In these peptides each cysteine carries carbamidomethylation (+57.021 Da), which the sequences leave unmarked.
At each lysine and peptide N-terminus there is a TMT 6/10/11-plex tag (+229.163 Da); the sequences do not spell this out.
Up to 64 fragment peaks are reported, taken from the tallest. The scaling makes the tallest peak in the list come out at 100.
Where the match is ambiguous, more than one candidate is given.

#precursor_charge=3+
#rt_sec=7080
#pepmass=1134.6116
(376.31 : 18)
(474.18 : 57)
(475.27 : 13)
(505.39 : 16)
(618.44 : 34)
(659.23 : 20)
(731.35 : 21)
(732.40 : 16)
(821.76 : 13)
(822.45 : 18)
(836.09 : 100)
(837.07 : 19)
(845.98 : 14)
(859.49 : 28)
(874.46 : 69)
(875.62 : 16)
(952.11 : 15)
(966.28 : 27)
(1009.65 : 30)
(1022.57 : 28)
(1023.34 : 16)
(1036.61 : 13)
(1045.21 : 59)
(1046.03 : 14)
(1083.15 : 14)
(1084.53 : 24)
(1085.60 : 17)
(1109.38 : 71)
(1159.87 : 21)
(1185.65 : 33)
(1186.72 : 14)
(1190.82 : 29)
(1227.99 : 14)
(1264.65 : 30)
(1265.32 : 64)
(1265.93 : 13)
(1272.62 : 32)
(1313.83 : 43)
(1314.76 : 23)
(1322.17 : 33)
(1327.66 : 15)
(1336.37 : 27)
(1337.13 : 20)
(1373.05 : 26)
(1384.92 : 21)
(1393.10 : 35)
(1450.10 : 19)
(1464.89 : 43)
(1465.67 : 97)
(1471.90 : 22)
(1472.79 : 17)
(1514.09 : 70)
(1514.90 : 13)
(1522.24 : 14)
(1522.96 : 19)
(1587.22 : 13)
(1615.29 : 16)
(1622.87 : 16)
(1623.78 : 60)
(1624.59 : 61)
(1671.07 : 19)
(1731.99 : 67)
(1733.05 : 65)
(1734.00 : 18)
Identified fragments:
376.31,y1
505.39,y2
618.44,y3
731.35,y4
859.49,y5
1022.57,y6
1313.83,y8
1384.92,y9
1471.90,y10
1731.99,y12
1159.87,y15++
1264.65,y17++
1322.17,y18++
1464.89,y21++
1522.24,y22++
474.18,b2
659.23,b4
874.46,b6
1084.53,b8
1671.07,b11
836.09,b11++
966.28,b13++
1009.65,b14++
1190.82,b17++
1272.62,b18++
1336.37,b19++
1393.10,b20++
1514.09,b22++
1045.21,y13++ or b15++
1109.38,y14++ or b16++
1185.65,y7 or b9
475.27,b2 13C
875.62,b6 13C
1085.60,b8 13C
1314.76,y8 13C
1472.79,y10 13C
1733.05,y12 13C
Likeliest peptide: EDGQTNPLTQKPYSAQYYQILEK, probability 99%
Mods: only the fixed ones; Molecular formula: C145[13C]12H244N33[15N]3O47; Calculated mass: 3400.8123 Da; Mass error: +0.2 ppm; Bonds covered: 16 of 22; Protein: RNA helicase (PAPYR_278, A0ABQ8UVB4); Location: 1076-1098; Protein's organism: Paratrimastix pyriformis; Precursor neutral mass: 3400.813 Da; Stretches of unproven order: G3-Q4, P7-L8, T9-K11, P12-Y13, Q16-Y17

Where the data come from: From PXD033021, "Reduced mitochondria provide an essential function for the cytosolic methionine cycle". Biological source: Paratrimastix pyriformis. The proteins had been digested by trypsin. Fragment spectra were generated by CID and measured on Orbitrap Fusion. The fragment scans are low resolution (about ±0.5 m/z).